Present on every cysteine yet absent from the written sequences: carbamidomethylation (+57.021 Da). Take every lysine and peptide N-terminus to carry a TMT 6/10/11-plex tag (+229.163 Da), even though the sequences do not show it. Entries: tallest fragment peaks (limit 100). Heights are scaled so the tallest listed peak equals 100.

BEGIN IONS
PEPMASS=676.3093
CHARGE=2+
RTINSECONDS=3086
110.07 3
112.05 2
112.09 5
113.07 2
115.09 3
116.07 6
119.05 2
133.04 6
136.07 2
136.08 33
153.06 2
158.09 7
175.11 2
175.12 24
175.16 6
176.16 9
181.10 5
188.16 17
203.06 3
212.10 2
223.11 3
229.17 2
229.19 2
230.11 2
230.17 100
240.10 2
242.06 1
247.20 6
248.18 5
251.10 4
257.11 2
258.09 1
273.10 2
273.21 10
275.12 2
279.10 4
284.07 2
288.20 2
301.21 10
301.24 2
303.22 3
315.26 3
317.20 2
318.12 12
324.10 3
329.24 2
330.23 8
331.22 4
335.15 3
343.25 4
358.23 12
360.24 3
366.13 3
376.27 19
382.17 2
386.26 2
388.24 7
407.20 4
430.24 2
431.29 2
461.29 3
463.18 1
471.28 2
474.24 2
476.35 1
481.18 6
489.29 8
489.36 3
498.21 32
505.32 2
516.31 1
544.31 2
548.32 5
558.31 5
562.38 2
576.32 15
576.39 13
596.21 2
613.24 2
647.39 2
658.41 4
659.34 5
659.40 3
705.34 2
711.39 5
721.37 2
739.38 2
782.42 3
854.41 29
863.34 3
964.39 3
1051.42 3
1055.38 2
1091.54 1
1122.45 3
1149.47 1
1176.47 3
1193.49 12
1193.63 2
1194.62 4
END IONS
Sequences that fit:
- ASTSYDYCR, probability 0.99
Modified residues: only the fixed ones; Elemental formula: C54[13C]4H87N14[15N]O20S; Protein match: Bone marrow stromal antigen 2 (BST2, Q10589); Location: 2-10; Protein's organism: Homo sapiens; Precursor neutral mass: 1350.604 Da
Peak assignments: 230.17 (intact tag), 136.08 (immonium Y), 498.21 (y3), 854.41 (b6), 175.12 (y1), 576.32 (b4), 318.12 (y2-NH3), 301.21 (b1), 273.21 (a1), 489.29 (b3), 388.24 (b2), 158.09 (y1-NH3), 133.04 (immonium C(cam)), 481.18 (y3-NH3), 711.39 (a5), 112.09 (immonium R-NH3), 558.31 (b4-H2O), 548.32 (a4), 1051.42 (y8), 335.15 (y2), 964.39 (y7), 863.34 (y6), 366.13 (int SYD), 461.29 (a3), 360.24 (a2), 739.38 (b5), 613.24 (y4), 596.21 (y4-NH3), 471.28 (b3-H2O), 721.37 (b5-H2O)

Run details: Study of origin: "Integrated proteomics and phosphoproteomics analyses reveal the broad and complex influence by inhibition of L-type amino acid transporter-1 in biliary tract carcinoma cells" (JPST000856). Organism: Homo sapiens. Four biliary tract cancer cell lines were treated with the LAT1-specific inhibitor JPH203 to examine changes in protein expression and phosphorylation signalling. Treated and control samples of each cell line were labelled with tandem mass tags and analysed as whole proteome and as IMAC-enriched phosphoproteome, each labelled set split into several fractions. Sample conditions: strain: KKU-100; material: biliary tract cancer cells; extract: whole proteome. The peptides come from proteins digested with trypsin. Spectra were acquired on Q Exactive.